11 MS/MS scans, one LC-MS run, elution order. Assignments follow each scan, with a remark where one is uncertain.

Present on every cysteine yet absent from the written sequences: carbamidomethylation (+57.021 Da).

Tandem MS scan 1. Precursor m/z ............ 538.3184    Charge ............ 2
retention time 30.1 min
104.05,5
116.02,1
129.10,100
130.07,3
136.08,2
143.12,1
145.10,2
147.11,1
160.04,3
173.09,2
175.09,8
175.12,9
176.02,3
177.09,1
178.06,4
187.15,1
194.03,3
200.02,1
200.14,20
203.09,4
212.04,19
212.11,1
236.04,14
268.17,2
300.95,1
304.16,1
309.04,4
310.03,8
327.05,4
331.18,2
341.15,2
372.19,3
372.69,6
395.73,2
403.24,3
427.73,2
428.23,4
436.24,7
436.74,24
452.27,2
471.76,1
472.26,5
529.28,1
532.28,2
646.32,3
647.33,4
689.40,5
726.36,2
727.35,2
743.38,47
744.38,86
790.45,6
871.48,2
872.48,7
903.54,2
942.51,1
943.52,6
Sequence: ATLTGTDLKR
Probability correct: 55%
Fragment matches:
  175.12 y1+
  689.40 y6+
  790.45 y7+
  395.73 y7++
  903.54 y8+
  452.27 y8++
  173.09 b2+
  268.17 b3-H2O+
  145.10 a2+

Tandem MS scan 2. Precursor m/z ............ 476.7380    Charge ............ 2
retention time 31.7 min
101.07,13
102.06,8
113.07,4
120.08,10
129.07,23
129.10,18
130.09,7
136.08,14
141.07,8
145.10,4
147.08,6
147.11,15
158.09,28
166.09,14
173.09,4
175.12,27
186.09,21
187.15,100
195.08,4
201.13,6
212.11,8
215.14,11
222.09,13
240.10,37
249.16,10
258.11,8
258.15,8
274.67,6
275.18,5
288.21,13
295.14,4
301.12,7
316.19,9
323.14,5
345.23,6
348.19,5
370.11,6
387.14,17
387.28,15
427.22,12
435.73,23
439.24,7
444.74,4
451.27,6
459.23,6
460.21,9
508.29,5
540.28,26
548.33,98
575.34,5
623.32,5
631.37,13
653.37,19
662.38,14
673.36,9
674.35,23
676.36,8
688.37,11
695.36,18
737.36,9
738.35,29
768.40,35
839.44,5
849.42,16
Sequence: EQM[Oxidation]PYLR
Probability correct: 90%
Modifications: oxidation on M3
Elemental formula: C41H65N11O13S
Monoisotopic mass: 951.4484 Da
Backbone bonds with an ion: 5 of 6
Fragment matches:
  175.12 y1+
  288.21 y2+
  451.27 y3+
  548.33 y4+
  274.67 y4++
  695.36 y5+
  348.19 y5++
  258.11 b2+
  158.09 y1-NH3+
  631.37 y5-CH4SO+
  316.19 y5-CH4SO++
  240.10 b2-H2O+
  387.14 b3-H2O+
  102.06 a1+
  444.74 precursor-CH4SO++
  101.07 imm Q
  136.08 imm Y

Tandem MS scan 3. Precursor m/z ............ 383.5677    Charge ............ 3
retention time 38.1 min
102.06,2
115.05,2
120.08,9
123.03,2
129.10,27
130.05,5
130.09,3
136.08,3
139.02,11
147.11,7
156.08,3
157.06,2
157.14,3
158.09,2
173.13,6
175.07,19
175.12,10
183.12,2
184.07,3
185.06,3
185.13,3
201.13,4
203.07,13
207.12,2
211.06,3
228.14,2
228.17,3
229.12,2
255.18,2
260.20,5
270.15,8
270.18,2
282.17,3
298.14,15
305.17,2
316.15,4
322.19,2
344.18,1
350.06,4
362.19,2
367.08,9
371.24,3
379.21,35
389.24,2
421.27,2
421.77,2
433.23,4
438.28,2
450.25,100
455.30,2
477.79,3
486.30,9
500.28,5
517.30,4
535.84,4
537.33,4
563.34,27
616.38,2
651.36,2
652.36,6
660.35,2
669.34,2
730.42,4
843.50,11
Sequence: no reliable match

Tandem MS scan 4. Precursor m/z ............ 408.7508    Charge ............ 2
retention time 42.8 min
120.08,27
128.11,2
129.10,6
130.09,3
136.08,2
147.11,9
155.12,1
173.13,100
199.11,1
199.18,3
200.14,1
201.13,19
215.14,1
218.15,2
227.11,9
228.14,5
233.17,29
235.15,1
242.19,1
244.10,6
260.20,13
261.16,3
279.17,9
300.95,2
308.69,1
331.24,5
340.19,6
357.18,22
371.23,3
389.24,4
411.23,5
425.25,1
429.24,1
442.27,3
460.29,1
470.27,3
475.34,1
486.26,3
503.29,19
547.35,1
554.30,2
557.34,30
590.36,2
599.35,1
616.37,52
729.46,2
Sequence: SLINEIK
Probability correct: 95%
Modifications: none
Elemental formula: C36H65N9O12
Monoisotopic mass: 815.4753 Da
Backbone bonds with an ion: 6 of 6
Fragment matches:
  147.11 y1+
  260.20 y2+
  389.24 y3+
  503.29 y4+
  616.37 y5+
  308.69 y5++
  729.46 y6+
  201.13 b2+
  129.10 y1-H2O+
  130.09 y1-NH3+
  242.19 y2-H2O+
  371.23 y3-H2O+
  486.26 y4-NH3+
  599.35 y5-NH3+
  411.23 b4-NH3+
  173.13 a2+
  200.14 internal-IN-CO
  228.14 internal-IN
  244.10 internal-NE
  357.18 internal-INE
  470.27 internal-LINE

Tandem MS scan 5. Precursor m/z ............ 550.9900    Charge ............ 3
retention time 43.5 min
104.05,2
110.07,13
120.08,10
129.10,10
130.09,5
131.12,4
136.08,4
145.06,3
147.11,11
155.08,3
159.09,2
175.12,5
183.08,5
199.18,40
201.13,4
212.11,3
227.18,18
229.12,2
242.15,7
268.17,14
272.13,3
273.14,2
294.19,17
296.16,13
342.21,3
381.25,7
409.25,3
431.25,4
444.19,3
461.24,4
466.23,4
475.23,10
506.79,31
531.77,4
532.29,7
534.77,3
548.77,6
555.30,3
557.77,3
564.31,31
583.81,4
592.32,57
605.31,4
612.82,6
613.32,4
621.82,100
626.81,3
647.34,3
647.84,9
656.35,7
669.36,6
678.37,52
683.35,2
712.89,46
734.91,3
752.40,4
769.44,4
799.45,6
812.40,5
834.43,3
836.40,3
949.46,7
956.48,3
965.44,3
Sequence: LILQPNIGEENVRR
Probability correct: 80%
Fragment matches:
  175.12 y1+
  592.32 y10++
  656.35 y11++
  712.89 y12++
  769.44 y13++
  227.18 b2+
  583.81 y10-NH3++
  647.34 y11-H2O++
  647.84 y11-NH3++
  199.18 a2+

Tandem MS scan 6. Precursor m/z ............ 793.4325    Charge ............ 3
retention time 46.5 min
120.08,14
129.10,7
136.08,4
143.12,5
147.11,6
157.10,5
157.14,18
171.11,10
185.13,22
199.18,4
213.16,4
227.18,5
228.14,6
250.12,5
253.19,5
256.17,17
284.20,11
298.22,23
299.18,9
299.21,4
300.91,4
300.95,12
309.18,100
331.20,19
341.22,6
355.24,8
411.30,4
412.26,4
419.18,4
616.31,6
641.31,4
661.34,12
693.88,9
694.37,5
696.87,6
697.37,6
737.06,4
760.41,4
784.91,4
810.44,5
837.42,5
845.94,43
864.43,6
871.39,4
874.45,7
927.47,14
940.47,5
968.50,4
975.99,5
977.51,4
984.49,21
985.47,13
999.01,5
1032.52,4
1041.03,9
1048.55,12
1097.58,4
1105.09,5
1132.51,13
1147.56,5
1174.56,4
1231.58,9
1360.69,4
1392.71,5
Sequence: AIILNYPSNPTGVTYNREEVK
Probability correct: 90%
Modifications: none
Elemental formula: C106H168N28O34
Monoisotopic mass: 2377.2278 Da
Backbone bonds with an ion: 7 of 20
Fragment matches:
  147.11 y1+
  1392.71 y12+
  696.87 y12++
  845.94 y15++
  927.47 y16++
  984.49 y17++
  1041.03 y18++
  1097.58 y19++
  185.13 b2+
  298.22 b3+
  411.30 b4+
  129.10 y1-H2O+
  837.42 y15-NH3++
  975.99 y17-NH3++
  1032.52 y18-NH3++
  157.14 a2+
  341.22 internal-ILN
  136.08 imm Y
  697.37 y12++ iso1

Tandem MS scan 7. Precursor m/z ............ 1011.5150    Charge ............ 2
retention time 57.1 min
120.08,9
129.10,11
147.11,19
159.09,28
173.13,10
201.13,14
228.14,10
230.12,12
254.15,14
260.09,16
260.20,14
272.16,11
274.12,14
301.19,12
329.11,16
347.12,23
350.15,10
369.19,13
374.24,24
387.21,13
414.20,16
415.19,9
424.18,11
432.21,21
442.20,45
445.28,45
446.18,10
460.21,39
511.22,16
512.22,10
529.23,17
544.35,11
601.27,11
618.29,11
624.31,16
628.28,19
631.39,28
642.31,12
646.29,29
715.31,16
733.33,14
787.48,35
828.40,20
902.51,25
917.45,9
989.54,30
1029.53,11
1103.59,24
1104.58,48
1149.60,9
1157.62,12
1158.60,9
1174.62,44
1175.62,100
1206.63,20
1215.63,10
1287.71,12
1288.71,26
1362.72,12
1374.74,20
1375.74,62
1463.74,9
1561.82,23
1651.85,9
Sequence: unidentified

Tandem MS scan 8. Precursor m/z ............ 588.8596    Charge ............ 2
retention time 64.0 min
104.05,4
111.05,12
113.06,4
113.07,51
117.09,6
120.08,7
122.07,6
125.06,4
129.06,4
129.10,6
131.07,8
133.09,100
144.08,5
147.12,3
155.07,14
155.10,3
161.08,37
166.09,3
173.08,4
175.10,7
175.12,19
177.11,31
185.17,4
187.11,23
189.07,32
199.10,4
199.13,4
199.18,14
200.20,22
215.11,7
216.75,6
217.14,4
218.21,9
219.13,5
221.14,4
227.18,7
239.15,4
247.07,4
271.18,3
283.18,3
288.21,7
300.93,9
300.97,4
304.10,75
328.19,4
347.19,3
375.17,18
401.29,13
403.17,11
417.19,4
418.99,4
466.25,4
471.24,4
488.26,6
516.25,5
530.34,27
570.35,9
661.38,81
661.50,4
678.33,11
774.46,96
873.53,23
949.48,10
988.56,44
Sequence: none found

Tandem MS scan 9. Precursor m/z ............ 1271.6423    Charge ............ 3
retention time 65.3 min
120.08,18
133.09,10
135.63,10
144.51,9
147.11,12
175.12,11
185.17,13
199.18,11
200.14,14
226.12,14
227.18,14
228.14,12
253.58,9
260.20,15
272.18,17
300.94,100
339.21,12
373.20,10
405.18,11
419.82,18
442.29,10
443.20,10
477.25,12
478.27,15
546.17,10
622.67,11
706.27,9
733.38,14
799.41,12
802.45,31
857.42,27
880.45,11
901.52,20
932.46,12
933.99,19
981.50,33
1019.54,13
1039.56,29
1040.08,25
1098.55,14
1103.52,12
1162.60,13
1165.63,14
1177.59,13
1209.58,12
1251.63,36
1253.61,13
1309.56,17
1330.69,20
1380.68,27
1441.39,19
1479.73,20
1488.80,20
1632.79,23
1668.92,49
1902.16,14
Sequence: no peptide assigned

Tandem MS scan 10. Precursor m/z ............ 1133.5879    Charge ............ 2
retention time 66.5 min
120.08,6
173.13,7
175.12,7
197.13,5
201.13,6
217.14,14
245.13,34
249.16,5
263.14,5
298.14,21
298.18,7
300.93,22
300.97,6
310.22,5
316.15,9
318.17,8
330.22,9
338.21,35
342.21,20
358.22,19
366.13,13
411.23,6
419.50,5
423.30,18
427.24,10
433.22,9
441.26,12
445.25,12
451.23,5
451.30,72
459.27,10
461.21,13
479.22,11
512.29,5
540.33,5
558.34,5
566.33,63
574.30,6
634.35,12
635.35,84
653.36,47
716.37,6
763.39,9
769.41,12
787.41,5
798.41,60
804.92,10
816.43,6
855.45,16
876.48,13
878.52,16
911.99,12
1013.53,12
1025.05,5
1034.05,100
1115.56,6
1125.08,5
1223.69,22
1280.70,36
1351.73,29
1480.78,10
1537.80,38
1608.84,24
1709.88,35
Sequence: not identified

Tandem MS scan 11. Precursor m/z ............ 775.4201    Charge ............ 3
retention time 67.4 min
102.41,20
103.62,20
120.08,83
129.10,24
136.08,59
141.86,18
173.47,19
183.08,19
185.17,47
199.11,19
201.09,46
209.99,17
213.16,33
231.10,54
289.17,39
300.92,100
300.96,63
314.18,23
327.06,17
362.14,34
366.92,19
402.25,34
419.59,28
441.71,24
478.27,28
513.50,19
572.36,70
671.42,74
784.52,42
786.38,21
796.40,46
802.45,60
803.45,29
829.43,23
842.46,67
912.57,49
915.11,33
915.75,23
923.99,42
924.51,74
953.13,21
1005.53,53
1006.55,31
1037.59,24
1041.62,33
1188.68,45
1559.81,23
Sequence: unidentified

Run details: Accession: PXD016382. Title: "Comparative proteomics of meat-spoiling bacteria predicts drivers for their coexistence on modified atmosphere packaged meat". The sample: material: bacterial cells; medium: meat simulation medium; time: exponential growth phase. Peptides were produced with trypsin as the protease. The peptide ions were fragmented by HCD; the mass spectrometer was Q Exactive HF-X.